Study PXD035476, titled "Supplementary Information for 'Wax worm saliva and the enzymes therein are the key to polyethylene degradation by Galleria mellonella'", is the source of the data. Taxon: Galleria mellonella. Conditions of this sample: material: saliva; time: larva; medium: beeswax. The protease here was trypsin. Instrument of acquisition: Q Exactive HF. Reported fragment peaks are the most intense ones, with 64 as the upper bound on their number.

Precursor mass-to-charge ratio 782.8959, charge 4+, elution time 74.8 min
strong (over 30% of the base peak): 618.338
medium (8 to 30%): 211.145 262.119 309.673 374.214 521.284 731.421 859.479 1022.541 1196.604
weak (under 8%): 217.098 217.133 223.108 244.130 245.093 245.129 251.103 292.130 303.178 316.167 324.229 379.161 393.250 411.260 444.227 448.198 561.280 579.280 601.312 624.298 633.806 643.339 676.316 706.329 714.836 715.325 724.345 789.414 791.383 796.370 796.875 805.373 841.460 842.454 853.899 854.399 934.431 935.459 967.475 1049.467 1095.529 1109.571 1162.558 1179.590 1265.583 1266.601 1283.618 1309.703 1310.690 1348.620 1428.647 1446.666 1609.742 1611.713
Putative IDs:
1) FNWLDKYQTSYYPLLSSYQLPFAQR [0.99]
Molecular formula: C150H210N34O40
Calculated mass: 3127.5444 Da
Precursor mass error: +3.2 ppm
Source protein: Arylphorin (LOC113516268, Q24995)
Species: Galleria mellonella
Ion assignments:
* 211.145 = int PL
* 217.133 = int PF-CO
* 223.108 = int SY-CO
* 244.130 = int DK
* 245.093 = b2-NH3
* 245.129 = int PF
* 251.103 = int SY
* 262.119 = b2
* 292.130 = int YQ
* 303.178 = y2
* 309.673 = y5 2+
* 316.167 = int PFA
* 324.229 = int PLL
* 374.214 = y3
* 379.161 = int SYQ
* 411.260 = int PLLS
* 444.227 = int PFAQ
* 448.198 = b3
* 521.284 = y4
* 561.280 = b4
* 601.312 = y5-NH3
* 618.338 = y5
* 676.316 = b5
* 714.836 = b11-H2O 2+
* 715.325 = b11-NH3 2+
* 731.421 = y6
* 796.370 = b12-H2O 2+
* 796.875 = b12-H2O 2+ iso1
* 805.373 = b12 2+
* 842.454 = y7-NH3
* 853.899 = b13 2+
* 854.399 = b13 2+ iso1
* 859.479 = y7
* 967.475 = b7
* 1022.541 = y8
* 1095.529 = b8
* 1109.571 = y9
* 1179.590 = y10-NH3
* 1196.604 = y10
* 1265.583 = b10-H2O
* 1266.601 = b10-NH3
* 1283.618 = b10
* 1309.703 = y11
* 1428.647 = b11-H2O
* 1446.666 = b11
* 1609.742 = b12